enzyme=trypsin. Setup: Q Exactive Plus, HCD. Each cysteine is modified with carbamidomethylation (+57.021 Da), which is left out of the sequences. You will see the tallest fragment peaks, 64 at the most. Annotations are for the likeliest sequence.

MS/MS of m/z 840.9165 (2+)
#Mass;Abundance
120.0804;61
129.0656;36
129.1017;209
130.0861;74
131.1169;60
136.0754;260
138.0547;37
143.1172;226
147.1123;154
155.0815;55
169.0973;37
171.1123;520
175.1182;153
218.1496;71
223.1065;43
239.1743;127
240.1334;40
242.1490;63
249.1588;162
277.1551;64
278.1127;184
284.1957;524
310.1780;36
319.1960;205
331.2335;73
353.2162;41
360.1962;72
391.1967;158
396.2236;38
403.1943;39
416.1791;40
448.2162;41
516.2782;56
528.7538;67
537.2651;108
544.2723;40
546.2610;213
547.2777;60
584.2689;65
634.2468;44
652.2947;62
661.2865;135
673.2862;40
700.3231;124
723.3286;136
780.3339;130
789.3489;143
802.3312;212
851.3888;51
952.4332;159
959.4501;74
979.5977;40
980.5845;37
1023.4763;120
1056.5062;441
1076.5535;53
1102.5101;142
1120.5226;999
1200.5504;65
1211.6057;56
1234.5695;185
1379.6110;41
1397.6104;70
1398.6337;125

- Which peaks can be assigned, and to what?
  129.1017 -> y_1-H2O, 130.0861 -> y_1-NH3, 136.0754 -> Y immonium, 143.1172 -> a_2, 147.1123 -> y_1, 169.0973 -> int. PA, 171.1123 -> b_2, 218.1496 -> y_2, 249.1588 -> int. IY-CO, 277.1551 -> int. IY, 278.1127 -> int. YN, 284.1957 -> b_3, 319.1960 -> y_3, 391.1967 -> int. IYN, 416.1791 -> int. TQAD, 537.2651 -> y_4, 544.2723 -> b_5-NH3, 584.2689 -> int. PATQAD, 652.2947 -> y_5, 723.3286 -> y_6, 851.3888 -> y_7, 952.4332 -> y_8, 1023.4763 -> y_9, 1102.5101 -> y_10-H2O, 1120.5226 -> y_10, 1234.5695 -> y_11, 1379.6110 -> y_12-H2O

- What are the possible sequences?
  AVIYNPATQADW(diox)TAK 0.90

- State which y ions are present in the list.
  y1, y2, y3, y4, y5, y6, y7, y8, y9, y10 and y11.